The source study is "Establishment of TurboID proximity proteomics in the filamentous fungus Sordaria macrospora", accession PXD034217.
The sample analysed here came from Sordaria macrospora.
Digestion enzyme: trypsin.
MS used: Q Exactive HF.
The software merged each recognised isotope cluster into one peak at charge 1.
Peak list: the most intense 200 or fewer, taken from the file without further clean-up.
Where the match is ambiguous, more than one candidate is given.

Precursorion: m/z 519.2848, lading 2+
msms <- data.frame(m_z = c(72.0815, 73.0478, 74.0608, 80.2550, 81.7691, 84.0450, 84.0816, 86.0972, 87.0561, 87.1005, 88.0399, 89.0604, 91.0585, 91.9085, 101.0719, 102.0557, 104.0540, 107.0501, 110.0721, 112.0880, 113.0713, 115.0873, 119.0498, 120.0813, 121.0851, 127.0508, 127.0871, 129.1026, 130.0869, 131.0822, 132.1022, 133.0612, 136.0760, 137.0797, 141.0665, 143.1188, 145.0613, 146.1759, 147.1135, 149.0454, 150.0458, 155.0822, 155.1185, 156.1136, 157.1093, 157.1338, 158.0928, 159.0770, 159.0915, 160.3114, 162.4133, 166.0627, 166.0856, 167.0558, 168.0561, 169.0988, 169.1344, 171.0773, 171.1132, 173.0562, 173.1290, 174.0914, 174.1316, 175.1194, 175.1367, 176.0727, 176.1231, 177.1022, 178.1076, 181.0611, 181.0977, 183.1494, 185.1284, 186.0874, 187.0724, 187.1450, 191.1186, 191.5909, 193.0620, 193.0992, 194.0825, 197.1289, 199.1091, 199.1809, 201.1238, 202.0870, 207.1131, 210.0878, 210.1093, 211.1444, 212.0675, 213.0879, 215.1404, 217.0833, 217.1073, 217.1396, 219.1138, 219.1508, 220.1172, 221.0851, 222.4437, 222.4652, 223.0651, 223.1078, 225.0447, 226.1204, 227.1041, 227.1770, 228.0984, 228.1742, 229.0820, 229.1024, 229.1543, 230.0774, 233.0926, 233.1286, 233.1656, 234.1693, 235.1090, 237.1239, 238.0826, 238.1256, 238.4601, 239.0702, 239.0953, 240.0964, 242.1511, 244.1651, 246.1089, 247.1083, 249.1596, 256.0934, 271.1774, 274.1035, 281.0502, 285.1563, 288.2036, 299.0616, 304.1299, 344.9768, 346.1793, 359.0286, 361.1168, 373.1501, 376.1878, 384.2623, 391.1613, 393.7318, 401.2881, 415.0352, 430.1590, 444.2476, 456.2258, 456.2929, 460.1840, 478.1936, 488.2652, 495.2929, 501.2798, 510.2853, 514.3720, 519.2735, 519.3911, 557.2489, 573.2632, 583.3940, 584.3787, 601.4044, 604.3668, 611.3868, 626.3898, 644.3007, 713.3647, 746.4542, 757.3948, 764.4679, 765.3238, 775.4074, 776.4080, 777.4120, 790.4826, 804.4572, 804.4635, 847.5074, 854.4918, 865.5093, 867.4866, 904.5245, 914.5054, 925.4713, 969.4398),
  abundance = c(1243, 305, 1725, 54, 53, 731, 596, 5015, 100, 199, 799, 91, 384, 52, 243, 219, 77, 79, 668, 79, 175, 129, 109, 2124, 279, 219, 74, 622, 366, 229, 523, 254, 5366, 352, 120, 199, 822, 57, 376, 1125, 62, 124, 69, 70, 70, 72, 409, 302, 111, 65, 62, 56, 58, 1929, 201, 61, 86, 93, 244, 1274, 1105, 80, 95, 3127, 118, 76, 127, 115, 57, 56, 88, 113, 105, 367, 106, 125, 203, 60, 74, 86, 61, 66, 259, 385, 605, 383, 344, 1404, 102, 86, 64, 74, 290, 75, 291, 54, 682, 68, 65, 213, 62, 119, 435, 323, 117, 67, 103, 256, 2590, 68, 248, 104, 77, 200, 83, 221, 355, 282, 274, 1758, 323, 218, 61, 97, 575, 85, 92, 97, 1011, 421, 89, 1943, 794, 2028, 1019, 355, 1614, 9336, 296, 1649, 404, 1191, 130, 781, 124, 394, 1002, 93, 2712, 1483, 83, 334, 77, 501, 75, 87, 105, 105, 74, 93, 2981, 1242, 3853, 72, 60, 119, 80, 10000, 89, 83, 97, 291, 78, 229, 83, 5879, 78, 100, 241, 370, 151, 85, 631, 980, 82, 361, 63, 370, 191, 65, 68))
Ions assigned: 175.1194: y1 +R | 288.2036: y2 +L | 401.2881: y3 +I | 514.3720: y4 +L | 601.4044: y5 +S | 764.4679: y6 +Y | 865.5093: y7 +T | 173.0562: b2 +DG | 274.1035: b3 +T | 157.1093: y1-18 | 158.0928: y1-17 | 271.1774: y2-17 | 384.2623: y3-17 | 583.3940: y5-18 | 584.3787: y5-17 | 746.4542: y6-18 | 847.5074: y7-18 | 904.5245: y8-18 | 256.0934: b3-18 | 88.0399: a1 | 145.0613: a2 | 246.1089: a3 | 510.2853: p-18^2+ | 131.0822: int GT-28 | 141.0665: int GT-18 | 159.0770: int GT | 173.1290: int SL-28 | 199.1809: int LI-28 | 201.1238: int SL | 227.1770: int LI | 74.0608: T immonium | 86.0972: L/I immonium | 112.0880: R-17 immonium | 136.0760: Y immonium | 87.1005: L/I immonium isotope | 137.0797: Y immonium isotope | 174.1316: int SL-28 isotope | 176.1231: y1 isotope
First choice: DGTYSLILR
Probability: 0.99
PTMs: none | Formula: C46H76N12O15 | Monoisotopic mass: 1036.5553 Da | Error: -0.3 ppm | Bond coverage: 7 of 8 | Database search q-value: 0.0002 | Source protein: PCI domain-containing protein (SMACR_03664, A0A8S9A1V5) | Measured neutral mass: 1036.555 Da